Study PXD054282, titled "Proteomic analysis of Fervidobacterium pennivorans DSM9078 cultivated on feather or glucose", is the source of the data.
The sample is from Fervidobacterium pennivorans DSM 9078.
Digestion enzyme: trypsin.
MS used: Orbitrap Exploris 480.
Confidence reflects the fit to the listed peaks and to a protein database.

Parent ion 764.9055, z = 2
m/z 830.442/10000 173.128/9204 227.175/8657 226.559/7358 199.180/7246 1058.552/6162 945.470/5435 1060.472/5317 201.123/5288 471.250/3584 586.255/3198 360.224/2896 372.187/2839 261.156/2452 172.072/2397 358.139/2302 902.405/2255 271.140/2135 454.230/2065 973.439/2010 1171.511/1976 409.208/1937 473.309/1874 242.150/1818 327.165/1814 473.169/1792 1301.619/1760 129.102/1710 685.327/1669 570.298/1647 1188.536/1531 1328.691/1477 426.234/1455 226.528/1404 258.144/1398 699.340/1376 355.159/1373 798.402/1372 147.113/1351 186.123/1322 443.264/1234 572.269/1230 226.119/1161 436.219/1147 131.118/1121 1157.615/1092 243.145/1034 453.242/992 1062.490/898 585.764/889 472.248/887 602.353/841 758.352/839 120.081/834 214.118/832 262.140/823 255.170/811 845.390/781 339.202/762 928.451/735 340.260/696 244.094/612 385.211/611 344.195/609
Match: SLGNVIDPMEIVNK
Match confidence: 0.99
Alternative assignments: n/a
Formula: C66H113N17O22S
Theoretical neutral mass: 1527.7967 Da
Mass error: -0.2 ppm
Cleavages seen: 11 of 13
Protein match: Isoleucine--tRNA ligase (ileS, Q9XDB4)
Location: 594-607
Protein's organism: Fervidobacterium pennivorans
Observed mass: 1527.796 Da
Residues whose order the peaks leave open: S1-L2, P8-M9
Peak labels:
y1-H2O 129.102
y1 147.113
int GN 172.072
a2 173.128
int NV-CO 186.123
b2 201.123
int NV 214.118
y2-H2O 243.145
b3 258.144
y2 261.156
int GNV 271.140
a4 344.195
b4-NH3 355.159
y3 360.224
b4 372.187
a5 443.264
b5-H2O 453.242
b5-NH3 454.230
b5 471.250
int DPME 473.169
y4 473.309
int PMEIV 570.298
y5 602.353
y7 830.442
y8-NH3 928.451
y8 945.470
y9 1058.552
y10 1157.615
y12 1328.691
Likely co-fragmented peptide: ILLQSAGSWYFDK, 2+, precursor 764.39. Ions: b2 227.175, y2 262.140, b3 340.260, y3 409.208, y4 572.269, y5 758.352, y7 902.405, y8 973.439, y9 1060.472, y10 1188.536, y11 1301.619